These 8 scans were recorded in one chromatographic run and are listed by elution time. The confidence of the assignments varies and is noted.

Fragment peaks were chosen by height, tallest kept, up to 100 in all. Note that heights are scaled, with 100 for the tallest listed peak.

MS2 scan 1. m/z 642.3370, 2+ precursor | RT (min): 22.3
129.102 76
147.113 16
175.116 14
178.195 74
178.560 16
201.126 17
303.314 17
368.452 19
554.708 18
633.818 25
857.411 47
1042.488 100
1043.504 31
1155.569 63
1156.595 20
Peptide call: KLGQSESQGPPR
Assignment confidence: good
Matched intensity: 45% | Protein: 26S proteasome non-ATPase regulatory subunit 9 (PSMD9, O00233) | Precursor neutral mass: 1282.659 Da | Residues the ladder does not order: G3-Q4, S5-P11
Matched peaks:
* 175.116 = y1
* 633.818 = p-NH3^2
* 857.411 = y8
* 1042.488 = y10
* 1155.569 = y11

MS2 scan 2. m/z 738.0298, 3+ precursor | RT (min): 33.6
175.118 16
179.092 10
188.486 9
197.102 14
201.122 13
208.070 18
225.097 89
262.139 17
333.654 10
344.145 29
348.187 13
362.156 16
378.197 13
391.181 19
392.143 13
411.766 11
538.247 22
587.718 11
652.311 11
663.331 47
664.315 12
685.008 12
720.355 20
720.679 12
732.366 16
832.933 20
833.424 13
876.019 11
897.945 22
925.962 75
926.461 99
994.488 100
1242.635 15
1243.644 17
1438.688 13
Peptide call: SHHGEHERPEFIAYPHLR
Assignment confidence: tentative
Precursor neutral mass: 2211.068 Da
Matched peaks:
* 175.118 = y1
* 197.102 = a2
* 225.097 = b2
* 344.145 = b3-H2O
* 348.187 = internal IAY
* 362.156 = b3
* 663.331 = y16^3
* 832.933 = y13^2
* 925.962 = y15^2
* 926.461 = y15^2 iso1
* 994.488 = y16^2

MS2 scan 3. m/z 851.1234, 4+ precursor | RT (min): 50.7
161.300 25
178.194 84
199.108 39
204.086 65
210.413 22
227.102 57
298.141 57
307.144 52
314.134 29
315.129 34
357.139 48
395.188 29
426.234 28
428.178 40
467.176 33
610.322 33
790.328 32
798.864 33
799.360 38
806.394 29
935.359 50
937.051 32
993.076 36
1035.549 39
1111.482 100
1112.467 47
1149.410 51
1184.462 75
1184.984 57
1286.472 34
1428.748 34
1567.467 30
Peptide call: KAPEPAPDTKPAEAEPVEEEHYC[Carbamidomethyl]DMLC[Carbamidomethyl]C[Carbamidomethyl]K
Assignment confidence: good
Matched intensity: 33% | Protein: Cyclic nucleotide-gated channel beta-1 (CNGB1, Q14028) | Precursor neutral mass: 3400.464 Da | Residues the ladder does not order: K1-E4, P5-D8, T9-K10, P11-E15, P16-E20, Y22-L26, C28-K29
Matched peaks:
* 298.141 = internal APE
* 307.144 = y2
* 314.134 = internal PDT
* 395.188 = b8-NH3^2
* 426.234 = b4
* 467.176 = y3
* 610.322 = internal PAPDTK
* 806.394 = b8
* 935.359 = y14^2
* 1035.549 = b10
* 1149.410 = y8
* 1286.472 = y9

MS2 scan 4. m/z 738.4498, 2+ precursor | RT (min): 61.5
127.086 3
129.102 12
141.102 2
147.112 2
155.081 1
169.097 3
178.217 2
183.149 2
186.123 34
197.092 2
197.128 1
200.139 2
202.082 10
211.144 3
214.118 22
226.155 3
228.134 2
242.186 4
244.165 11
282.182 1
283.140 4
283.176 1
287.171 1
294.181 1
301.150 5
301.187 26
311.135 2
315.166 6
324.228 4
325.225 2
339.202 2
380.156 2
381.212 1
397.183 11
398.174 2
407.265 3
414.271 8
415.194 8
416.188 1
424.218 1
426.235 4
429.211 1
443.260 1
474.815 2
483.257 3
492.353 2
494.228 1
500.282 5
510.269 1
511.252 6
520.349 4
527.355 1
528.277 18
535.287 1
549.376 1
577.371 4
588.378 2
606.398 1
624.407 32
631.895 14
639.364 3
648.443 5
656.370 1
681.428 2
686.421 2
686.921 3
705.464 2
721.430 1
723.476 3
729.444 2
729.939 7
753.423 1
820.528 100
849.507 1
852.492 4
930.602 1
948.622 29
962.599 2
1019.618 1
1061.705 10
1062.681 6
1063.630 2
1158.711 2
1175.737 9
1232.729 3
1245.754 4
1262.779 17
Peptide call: NVSNLKPVPLIGPK
Assignment confidence: firm
Matched intensity: 86% | Protein: Saccharopine dehydrogenase-like oxidoreductase (SCCPDH, Q8NBX0) | Precursor neutral mass: 1474.885 Da | Residues the ladder does not order: none
Matched peaks:
* 127.086 = internal GP-CO
* 129.102 = y1-H2O
* 147.112 = y1
* 155.081 = internal GP
* 183.149 = internal PL-CO
* 186.123 = a2
* 197.092 = b2-NH3
* 197.128 = internal PV
* 200.139 = internal NL-CO
* 202.082 = internal SN
* 211.144 = internal PL
* 214.118 = b2
* 226.155 = y2-H2O
* 228.134 = internal NL
* 242.186 = internal LK
* 244.165 = y2
* 283.140 = b3-H2O
* 283.176 = y3-H2O
* 294.181 = internal PVP
* 301.150 = b3
* 301.187 = y3
* 315.166 = internal SNL
* 324.228 = internal PLI
* 325.225 = internal KPV
* 397.183 = b4-H2O
* 407.265 = internal PVPL
* 414.271 = y4
* 415.194 = b4
* 443.260 = internal SNLK
* 474.815 = y9^2
* 500.282 = a5
* 510.269 = b5-H2O
* 511.252 = b5-NH3
* 520.349 = internal PVPLI
* 527.355 = y5
* 528.277 = b5
* 577.371 = internal PVPLIG
* 588.378 = y11^2
* 624.407 = y6
* 631.895 = y12^2
* 656.370 = b6
* 681.428 = y13^2
* 723.476 = y7
* 729.444 = p-H2O^2
* 729.939 = p-NH3^2
* 753.423 = b7
* 820.528 = y8
* 852.492 = b8
* 948.622 = y9
* 1061.705 = y10
* 1232.729 = b12
* 1245.754 = y12-NH3
* 1262.779 = y12

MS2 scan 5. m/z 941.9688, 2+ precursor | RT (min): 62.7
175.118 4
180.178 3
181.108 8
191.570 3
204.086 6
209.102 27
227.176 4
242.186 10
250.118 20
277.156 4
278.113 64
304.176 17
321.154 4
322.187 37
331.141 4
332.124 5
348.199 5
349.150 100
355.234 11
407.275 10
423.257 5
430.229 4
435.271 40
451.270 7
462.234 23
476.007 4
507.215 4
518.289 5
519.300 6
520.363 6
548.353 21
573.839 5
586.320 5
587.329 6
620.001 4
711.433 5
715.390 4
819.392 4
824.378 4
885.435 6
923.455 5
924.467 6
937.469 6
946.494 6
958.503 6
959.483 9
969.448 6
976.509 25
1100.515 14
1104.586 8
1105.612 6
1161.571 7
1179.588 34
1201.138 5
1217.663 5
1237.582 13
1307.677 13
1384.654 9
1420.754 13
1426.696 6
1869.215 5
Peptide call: LKQEFHYIEEDLYR
Assignment confidence: good
Matched intensity: 12% | Protein: Golgin subfamily A member 5 (GOLGA5, Q8TBA6) | Precursor neutral mass: 1881.923 Da | Residues the ladder does not order: Q3-E4, E9-D11, L12-Y13
Matched peaks:
* 175.118 = y1
* 242.186 = b2
* 321.154 = y2-NH3
* 451.270 = y3
* 824.378 = y6
* 885.435 = y13^2
* 937.469 = y7
* 946.494 = b7
* 1100.515 = y8
* 1237.582 = y9
* 1384.654 = y10

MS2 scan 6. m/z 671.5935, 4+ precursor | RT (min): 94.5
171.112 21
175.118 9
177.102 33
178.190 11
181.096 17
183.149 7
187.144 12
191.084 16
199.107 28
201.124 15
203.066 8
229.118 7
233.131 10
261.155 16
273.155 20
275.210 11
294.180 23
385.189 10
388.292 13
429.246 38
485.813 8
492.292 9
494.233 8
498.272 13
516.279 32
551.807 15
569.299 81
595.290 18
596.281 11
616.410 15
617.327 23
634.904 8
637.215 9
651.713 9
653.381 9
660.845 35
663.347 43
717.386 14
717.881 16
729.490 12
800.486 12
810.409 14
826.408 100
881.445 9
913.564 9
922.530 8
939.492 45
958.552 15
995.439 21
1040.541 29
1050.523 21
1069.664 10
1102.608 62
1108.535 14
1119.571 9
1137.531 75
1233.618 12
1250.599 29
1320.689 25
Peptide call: AAIVHNVDSDDLISMGSNDIEVLKK
Assignment confidence: good
Matched intensity: 32% | Protein: E3 ubiquitin-protein ligase RNF13 (RNF13, O43567) | Precursor neutral mass: 2682.345 Da | Residues the ladder does not order: A1-H5, N6-D11, G16-S17, N18-D19, E21-V22
Matched peaks:
* 275.210 = y2
* 388.292 = y3
* 492.292 = b5
* 516.279 = y14^3
* 551.807 = y10^2
* 616.410 = y5
* 617.327 = y11^2
* 660.845 = y12^2
* 717.386 = y13^2
* 717.881 = y13^2 iso1
* 729.490 = y6
* 958.552 = y8
* 1102.608 = y10
* 1137.531 = b11
* 1250.599 = b12
* 1320.689 = y12
Looks chimeric with: GFPTIYFSPANK (2+, m/z 671.34): y2 261.155, y4 429.246, y6 663.347, b7 826.408, y8 939.492, y9 1040.541

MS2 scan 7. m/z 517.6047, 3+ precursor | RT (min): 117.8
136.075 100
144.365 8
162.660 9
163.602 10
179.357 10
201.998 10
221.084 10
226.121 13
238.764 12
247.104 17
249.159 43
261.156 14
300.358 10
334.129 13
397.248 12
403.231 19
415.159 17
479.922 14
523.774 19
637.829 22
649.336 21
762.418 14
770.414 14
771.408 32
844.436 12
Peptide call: YLLDHFLSMGINK
Assignment confidence: good
Matched intensity: 49% | Protein: Kinesin-like protein KIF21A (KIF21A, Q7Z4S6) | Precursor neutral mass: 1549.792 Da | Residues the ladder does not order: Y1-L2, L3-D4, H5-F6, S8-I11, N12-K13
Matched peaks:
* 136.075 = immonium Y
* 249.159 = a2
* 261.156 = y2
* 523.774 = y9^2
* 637.829 = y11^2
* 649.336 = y6
* 762.418 = y7

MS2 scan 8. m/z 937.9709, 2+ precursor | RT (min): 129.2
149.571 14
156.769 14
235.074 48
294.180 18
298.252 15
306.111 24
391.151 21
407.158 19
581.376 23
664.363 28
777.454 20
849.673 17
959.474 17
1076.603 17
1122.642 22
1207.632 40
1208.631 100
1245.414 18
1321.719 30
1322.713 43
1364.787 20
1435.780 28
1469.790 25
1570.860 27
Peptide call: M[Oxidation]SATFIGNSTAIQELFK picked at isotope +1
Assignment confidence: fair
Precursor neutral mass: 1873.927 Da (M+1 peak)
Matched peaks:
* 235.074 = b2
* 294.180 = y2
* 306.111 = b3
* 407.158 = b4
* 664.363 = y5
* 777.454 = y6
* 1207.632 = y11
* 1208.631 = y11 iso1

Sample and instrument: Origin (species): Homo sapiens. Experimental condition: material: retinal pigment epithelium, organelle-enriched fraction; clinical group: early AMD (Minnesota Grading System stage 2). Protease: trypsin. The instrument was Orbitrap Fusion Lumos.